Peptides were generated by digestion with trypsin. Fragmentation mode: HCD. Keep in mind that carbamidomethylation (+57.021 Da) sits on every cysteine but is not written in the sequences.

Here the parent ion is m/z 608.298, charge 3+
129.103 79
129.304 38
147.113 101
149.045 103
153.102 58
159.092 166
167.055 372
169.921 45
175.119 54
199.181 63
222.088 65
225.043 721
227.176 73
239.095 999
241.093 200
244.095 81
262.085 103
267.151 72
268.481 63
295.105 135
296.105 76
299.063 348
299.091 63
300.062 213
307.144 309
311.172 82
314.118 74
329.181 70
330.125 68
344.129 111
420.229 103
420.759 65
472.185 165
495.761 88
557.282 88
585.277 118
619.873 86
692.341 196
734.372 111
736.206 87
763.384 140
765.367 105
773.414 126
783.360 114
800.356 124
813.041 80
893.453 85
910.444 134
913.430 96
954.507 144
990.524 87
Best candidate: ISQPMDQIFANSAICK - high
Molecular formula: C78H127N21O25S2 | Bond coverage: 9 of 15 | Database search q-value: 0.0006
Fragment matches:
129.103 79 y1-H2O+
129.304 38 ?
147.113 101 y1+
149.045 103 ?
153.102 58 ?
159.092 166 ?
167.055 372 ?
169.921 45 ?
175.119 54 ?
199.181 63 ?
222.088 65 ?
225.043 721 ?
227.176 73 ?
239.095 999 ?
241.093 200 ?
244.095 81 ?
262.085 103 ?
267.151 72 ?
268.481 63 ?
295.105 135 ?
296.105 76 ?
299.063 348 ?
299.091 63 ?
300.062 213 ?
307.144 309 y2+
311.172 82 b3-H2O+
314.118 74 ?
329.181 70 b3+
330.125 68 ?
344.129 111 ?
420.229 103 y3+
420.759 65 ?
472.185 165 ?
495.761 88 ?
557.282 88 b5+
585.277 118 ?
619.873 86 ?
692.341 196 y6+
734.372 111 ?
736.206 87 ?
763.384 140 y7+
765.367 105 ?
773.414 126 ?
783.360 114 ?
800.356 124 b7+
813.041 80 ?
893.453 85 ?
910.444 134 y8+
913.430 96 ?
954.507 144 ?
990.524 87 ?